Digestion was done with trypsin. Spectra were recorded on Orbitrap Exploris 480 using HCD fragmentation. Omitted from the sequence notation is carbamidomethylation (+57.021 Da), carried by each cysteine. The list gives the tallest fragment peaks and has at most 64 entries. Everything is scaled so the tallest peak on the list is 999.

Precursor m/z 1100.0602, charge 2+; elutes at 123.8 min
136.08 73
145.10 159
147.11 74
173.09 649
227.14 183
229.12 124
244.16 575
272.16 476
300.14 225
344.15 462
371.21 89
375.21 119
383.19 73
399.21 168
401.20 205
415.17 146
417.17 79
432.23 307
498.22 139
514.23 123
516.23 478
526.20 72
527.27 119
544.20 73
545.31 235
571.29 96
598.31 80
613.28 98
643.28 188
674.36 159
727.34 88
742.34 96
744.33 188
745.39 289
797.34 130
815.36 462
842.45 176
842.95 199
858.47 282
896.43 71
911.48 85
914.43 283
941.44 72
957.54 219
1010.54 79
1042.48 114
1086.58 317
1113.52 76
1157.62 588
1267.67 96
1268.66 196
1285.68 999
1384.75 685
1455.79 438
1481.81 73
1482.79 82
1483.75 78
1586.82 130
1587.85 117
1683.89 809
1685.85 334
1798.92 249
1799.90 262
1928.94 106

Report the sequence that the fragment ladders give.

The neutral mass is 2198.106 Da for the 2+ precursor at m/z 1100.0602.

y ladder (C-terminus first), start = water + proton (19.018):
y1 147.11: +128.09 = K
y2 244.16: +97.05 = P
y3 375.21: +131.05 = M
y4 432.23: +57.02 = G
y5 545.31: +113.08 = L/I
y6 674.36: +129.05 = E
y7 745.39: +71.03 = A
y8 858.47: +113.08 = L/I
y9 957.54: +99.07 = V
y10 1086.58: +129.04 = E
y11 1157.62: +71.04 = A
y12 1285.68: +128.06 = Q
y13 1384.75: +99.07 = V
y14 1455.79: +71.04 = A
y15 1586.82: +131.03 = M
y16 1683.89: +97.07 = P
y17 1798.92: +115.03 = D
Step from the last y ion to MH+: 400.19 = an unassigned stretch

b-ion series, N-terminus onward, starting at 1.007 (a proton):
b2 173.09: +172.08 = a gap (could be A + T, in either order)
b3 272.16: +99.07 = V
b4 401.20: +129.04 = E
b5 516.23: +115.03 = D
b6 613.28: +97.05 = P
b7 744.33: +131.05 = M
b8 815.36: +71.03 = A
b9 914.43: +99.07 = V
b10 1042.48: +128.05 = Q
b11 1113.52: +71.04 = A

That gives {172.08}VEDPMAVQAEVLAELGMPK; these steps do not settle the rest. I and L are not distinguished.

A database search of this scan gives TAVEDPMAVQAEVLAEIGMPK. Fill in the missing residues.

172.08: TA, 172.085 by calculation
Whole peptide: calculated 2198.096 Da, measured 2198.106.

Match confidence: secure
Assignments: {"a2": 145.10, "y1": 147.11, "b2": 173.09, "y2-NH3": 227.14, "y2": 244.16, "b3": 272.16, "internal PMA": 300.14, "internal VED": 344.15, "y3": 375.21, "internal PMAV": 399.21, "b4": 401.20, "y4": 432.23, "b5-H2O": 498.22, "b5": 516.23, "y5": 545.31, "b6": 613.28, "y6": 674.36, "b7": 744.33, "y7": 745.39, "b8-H2O": 797.34, "b8": 815.36, "y16 2+": 842.45, "y16 2+ isotope": 842.95, "y8": 858.47, "b9-H2O": 896.43, "b9": 914.43, "y9": 957.54, "b10": 1042.48, "y10": 1086.58, "b11": 1113.52, "y11": 1157.62, "y12-H2O": 1267.67, "y12-NH3": 1268.66, "y12": 1285.68, "y13": 1384.75, "y14": 1455.79, "y15": 1586.82, "y16": 1683.89, "y17": 1798.92}